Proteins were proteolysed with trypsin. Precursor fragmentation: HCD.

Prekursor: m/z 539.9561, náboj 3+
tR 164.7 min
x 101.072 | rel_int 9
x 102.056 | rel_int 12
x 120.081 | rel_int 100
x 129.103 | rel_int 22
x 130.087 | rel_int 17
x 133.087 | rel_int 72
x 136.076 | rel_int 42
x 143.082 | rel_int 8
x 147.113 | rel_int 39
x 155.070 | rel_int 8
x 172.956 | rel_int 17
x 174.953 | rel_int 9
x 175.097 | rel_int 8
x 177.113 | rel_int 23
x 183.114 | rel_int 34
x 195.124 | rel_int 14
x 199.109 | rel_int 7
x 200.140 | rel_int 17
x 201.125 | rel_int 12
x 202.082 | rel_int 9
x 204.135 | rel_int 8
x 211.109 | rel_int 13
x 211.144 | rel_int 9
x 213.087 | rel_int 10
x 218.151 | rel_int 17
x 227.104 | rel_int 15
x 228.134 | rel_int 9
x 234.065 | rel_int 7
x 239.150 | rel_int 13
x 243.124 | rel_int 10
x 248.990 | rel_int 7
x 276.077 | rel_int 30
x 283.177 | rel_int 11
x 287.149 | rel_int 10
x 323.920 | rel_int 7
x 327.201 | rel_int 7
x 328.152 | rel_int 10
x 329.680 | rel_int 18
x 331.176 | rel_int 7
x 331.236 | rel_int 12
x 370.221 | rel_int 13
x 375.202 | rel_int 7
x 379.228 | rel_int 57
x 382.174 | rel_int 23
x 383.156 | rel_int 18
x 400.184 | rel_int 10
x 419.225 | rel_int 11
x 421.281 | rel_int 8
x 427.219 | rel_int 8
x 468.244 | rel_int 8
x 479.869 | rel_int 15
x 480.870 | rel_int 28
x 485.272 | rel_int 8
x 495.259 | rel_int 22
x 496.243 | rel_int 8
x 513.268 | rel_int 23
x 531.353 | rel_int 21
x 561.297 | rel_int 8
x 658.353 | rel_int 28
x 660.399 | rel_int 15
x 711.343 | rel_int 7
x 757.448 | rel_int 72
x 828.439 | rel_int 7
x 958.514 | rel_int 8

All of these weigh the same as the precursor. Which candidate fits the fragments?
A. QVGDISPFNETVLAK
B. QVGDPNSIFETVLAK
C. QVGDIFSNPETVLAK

QVGDIFSNPETVLAK (C). b and y ions with a match: 8 for A, 7 for B and 10 for C.

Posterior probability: 99%
Assignments: a1 = 101.072, imm(E) = 102.056, imm(F) = 120.081, y1-H2O = 129.103, y1-NH3 = 130.087, y1 = 147.113, PE-CO internal = 199.109, a2 = 200.140, y2-NH3 = 201.125, SN internal = 202.082, b2-NH3 = 211.109, y2 = 218.151, PE internal = 227.104, b2 = 228.134, PET internal = 328.152, y3 = 331.236, y7-H2O++ = 370.221, y7++ = 379.228, b4-H2O = 382.174, b4-NH3 = 383.156, b4 = 400.184, PETV internal = 427.219, a5 = 485.272, b5-H2O = 495.259, b5-NH3 = 496.243, b5 = 513.268, y5 = 531.353, y12-H2O++ = 658.353, y6 = 660.399, y7 = 757.448